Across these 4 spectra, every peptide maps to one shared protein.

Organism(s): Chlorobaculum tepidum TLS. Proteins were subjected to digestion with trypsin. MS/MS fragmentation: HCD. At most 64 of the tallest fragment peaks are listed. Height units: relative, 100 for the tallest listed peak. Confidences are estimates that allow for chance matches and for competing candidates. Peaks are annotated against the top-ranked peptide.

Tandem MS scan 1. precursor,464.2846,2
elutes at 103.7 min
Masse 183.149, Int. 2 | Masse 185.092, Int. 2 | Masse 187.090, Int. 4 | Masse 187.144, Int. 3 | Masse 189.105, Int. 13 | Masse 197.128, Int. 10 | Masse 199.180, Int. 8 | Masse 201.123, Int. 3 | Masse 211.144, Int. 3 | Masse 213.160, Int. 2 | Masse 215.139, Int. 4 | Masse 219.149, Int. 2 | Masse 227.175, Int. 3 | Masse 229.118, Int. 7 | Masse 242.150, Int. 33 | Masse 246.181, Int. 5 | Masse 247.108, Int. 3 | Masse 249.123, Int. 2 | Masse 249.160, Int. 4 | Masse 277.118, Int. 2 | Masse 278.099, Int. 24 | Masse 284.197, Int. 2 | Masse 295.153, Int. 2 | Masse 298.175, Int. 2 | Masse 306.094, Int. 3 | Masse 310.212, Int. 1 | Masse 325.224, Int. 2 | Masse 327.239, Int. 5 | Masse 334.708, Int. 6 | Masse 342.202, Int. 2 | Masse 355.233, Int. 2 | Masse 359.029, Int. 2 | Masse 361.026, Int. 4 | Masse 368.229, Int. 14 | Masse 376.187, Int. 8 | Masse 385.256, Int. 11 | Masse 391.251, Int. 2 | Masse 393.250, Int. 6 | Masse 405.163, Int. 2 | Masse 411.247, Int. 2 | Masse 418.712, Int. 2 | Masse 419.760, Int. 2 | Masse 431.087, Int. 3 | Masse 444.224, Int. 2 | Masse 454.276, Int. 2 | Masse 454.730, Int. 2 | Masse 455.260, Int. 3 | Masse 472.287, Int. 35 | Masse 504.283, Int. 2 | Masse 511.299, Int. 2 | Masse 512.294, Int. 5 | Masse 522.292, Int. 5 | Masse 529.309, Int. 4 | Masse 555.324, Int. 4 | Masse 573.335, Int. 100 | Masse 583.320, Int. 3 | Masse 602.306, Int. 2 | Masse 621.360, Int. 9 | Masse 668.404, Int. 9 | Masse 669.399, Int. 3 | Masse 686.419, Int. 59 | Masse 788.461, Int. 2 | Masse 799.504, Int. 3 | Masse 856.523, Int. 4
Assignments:
385.256	y_3 +PLR
472.287	y_4 +S
573.335	y_5 +T
686.419	y_6 +L
799.504	y_7 +L
856.523	y_8 +G
242.150	b_3 +AGL
355.233	b_4 +L
368.229	y_3-NH3
454.276	y_4-H2O
455.260	y_4-NH3
555.324	y_5-H2O
668.404	y_6-H2O
669.399	y_6-NH3
334.708	y_6-H2O++
391.251	y_7-H2O++
419.760	y_8-H2O++
327.239	a_4
183.149	int PL-CO
185.092	int SP
187.144	int LT-CO
197.128	int LT-H2O
199.180	int LL-CO
211.144	int PL
215.139	int LT
227.175	int LL
284.197	int GLL
298.175	int SPL
Candidate peptides:
1) AGLLTSPLR: 99%

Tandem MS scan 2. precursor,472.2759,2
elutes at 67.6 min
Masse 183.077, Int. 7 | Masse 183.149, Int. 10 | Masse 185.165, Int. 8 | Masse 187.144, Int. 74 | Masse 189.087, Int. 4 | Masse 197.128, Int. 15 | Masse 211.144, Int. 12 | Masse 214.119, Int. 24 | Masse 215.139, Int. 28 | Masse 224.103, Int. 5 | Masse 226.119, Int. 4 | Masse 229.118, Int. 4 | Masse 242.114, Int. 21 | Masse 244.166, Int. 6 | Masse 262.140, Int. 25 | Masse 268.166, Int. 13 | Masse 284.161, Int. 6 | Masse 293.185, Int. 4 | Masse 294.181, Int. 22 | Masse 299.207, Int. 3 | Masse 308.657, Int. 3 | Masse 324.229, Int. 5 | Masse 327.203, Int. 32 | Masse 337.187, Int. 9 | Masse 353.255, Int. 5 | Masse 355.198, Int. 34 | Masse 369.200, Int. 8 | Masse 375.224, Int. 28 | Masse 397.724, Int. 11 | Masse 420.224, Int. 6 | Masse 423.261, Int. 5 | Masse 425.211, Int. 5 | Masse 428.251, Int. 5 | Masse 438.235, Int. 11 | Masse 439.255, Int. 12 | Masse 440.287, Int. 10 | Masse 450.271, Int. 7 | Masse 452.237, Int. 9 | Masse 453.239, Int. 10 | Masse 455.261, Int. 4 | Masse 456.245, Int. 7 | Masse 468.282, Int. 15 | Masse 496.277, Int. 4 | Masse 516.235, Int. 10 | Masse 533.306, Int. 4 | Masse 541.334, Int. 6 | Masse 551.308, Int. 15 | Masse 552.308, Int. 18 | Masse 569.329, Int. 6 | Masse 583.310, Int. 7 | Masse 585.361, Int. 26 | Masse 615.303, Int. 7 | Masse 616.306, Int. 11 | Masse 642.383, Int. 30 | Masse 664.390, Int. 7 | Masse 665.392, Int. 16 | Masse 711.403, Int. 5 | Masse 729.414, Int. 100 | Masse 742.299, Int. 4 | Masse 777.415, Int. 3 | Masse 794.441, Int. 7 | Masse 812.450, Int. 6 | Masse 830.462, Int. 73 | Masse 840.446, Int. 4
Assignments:
262.140	y_2 +DK
375.224	y_3 +I
585.361	y_5 +PL
293.185	y_5++
642.383	y_6 +G
729.414	y_7 +S
830.462	y_8 +T
215.139	b_2 +IT
456.245	b_5 +SGP
569.329	b_6 +L
711.403	y_7-H2O
812.450	y_8-H2O
197.128	b_2-H2O
284.161	b_3-H2O
438.235	b_5-H2O
187.144	a_2
428.251	a_5
541.334	a_6
183.149	int PL-CO
189.087	int TS
211.144	int PL
224.103	int SGP-H2O
229.118	int ID
242.114	int SGP
268.166	int GPL
324.229	int PLI
355.198	int SGPL
439.255	int PLID
Candidate peptides:
1) ITSGPLIDK: 99%

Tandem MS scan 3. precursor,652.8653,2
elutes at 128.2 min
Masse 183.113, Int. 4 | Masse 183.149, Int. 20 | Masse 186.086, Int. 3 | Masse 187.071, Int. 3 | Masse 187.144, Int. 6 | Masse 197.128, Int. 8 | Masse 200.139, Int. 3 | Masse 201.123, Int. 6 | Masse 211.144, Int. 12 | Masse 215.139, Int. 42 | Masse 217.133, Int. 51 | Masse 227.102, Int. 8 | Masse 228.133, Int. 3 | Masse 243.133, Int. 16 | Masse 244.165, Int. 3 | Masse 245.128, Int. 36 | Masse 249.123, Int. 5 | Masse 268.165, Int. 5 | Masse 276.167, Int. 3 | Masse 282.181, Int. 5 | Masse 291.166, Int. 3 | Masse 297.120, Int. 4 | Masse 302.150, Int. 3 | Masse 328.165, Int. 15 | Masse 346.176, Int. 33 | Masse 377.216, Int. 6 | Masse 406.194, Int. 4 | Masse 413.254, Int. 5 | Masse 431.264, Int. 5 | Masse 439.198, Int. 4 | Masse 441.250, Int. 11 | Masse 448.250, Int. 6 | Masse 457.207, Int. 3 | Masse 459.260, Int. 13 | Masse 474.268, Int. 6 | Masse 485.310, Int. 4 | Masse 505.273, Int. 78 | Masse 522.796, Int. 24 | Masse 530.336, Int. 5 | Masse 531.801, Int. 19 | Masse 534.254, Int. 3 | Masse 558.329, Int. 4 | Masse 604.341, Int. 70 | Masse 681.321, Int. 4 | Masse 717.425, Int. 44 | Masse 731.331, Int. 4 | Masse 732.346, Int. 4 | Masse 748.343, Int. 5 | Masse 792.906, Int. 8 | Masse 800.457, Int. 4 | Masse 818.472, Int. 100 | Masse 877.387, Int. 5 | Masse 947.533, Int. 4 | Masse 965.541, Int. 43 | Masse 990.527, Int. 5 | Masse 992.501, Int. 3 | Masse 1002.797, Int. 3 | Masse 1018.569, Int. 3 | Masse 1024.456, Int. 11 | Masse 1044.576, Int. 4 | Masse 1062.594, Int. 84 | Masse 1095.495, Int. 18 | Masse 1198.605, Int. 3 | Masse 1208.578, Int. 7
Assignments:
276.167	y_2 +TR
377.216	y_3 +T
448.250	y_4 +A
505.273	y_5 +G
604.341	y_6 +V
717.425	y_7 +L
818.472	y_8 +T
965.541	y_9 +F
1062.594	y_10 +P
531.801	y_10++
243.133	b_2 +LE
800.457	b_7
947.533	y_9-H2O
474.268	y_9-H2O++
1044.576	y_10-H2O
522.796	y_10-H2O++
215.139	a_2
217.133	int PF-CO
227.102	int EP
228.133	int VGA
245.128	int PF
249.123	int FT
328.165	int PFT-H2O
346.176	int PFT
459.260	int PFTL
558.329	int PFTLV
Candidate peptides:
1) LEPFTLVGATTR: 99%

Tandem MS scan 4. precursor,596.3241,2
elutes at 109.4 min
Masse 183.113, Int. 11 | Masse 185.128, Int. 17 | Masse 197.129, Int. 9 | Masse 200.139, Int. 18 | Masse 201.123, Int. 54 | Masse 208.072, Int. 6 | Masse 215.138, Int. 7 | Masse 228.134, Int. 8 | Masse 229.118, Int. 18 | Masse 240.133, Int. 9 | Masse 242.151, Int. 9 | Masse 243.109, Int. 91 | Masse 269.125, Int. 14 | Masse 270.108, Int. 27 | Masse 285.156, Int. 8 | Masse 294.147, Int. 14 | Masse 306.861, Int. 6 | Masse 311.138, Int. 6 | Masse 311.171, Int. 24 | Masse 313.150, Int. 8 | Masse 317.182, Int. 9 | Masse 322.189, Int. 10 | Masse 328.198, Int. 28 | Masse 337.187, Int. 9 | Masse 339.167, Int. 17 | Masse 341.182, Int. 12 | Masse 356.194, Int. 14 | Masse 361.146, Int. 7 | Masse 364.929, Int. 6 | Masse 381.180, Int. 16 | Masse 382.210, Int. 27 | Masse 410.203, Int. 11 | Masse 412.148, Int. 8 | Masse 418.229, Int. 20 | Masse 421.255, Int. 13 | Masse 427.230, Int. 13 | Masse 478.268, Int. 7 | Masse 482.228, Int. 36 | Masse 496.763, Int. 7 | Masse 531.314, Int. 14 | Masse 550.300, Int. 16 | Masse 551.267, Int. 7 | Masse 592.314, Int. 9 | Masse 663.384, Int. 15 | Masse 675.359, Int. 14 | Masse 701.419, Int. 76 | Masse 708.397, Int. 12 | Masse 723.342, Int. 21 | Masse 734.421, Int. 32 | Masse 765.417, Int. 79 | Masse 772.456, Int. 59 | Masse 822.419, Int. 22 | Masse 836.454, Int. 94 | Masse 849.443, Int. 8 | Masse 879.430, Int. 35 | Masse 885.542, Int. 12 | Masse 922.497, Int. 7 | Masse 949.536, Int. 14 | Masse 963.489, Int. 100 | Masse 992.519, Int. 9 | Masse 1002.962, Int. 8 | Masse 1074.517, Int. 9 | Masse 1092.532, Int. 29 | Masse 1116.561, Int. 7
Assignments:
294.147	y_2 +M(+15.99)K
381.180	y_3 +S
482.228	y_4 +T
708.397	y_6 +LL
765.417	y_7 +G
836.454	y_8 +A
949.536	y_9 +L
243.109	b_3 +AGN
356.194	b_4 +L
427.230	b_5 +A
317.182	y_3-CH4SO
418.229	y_4-CH4SO
531.314	y_5-CH4SO
701.419	y_7-CH4SO
772.456	y_8-CH4SO
885.542	y_9-CH4SO
339.167	b_4-NH3
410.203	b_5-NH3
328.198	a_4
242.151	int LAG
285.156	int GNL
Candidate peptides:
1) AGNLAGLLTSM(+15.99)K: 99%
Likely interfering peptide: VEGGDALEVFR, charge 2, m/z 596.30; its peaks: b_2 229.118, y_2 322.189, y_3 421.255, y_4 550.300, y_5 663.384, y_6 734.421, y_7 849.443, y_9 963.489, y_10 1092.532

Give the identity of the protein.
Holliday junction branch migration complex subunit RuvB (ruvB, Q8KC00).

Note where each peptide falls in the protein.
ITSGPLIDK (83-91), AGNLAGLLTSMK (92-103), LEPFTLVGATTR (150-161), AGLLTSPLR (162-170).

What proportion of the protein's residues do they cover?
Coverage = 42/344 residues = 12%.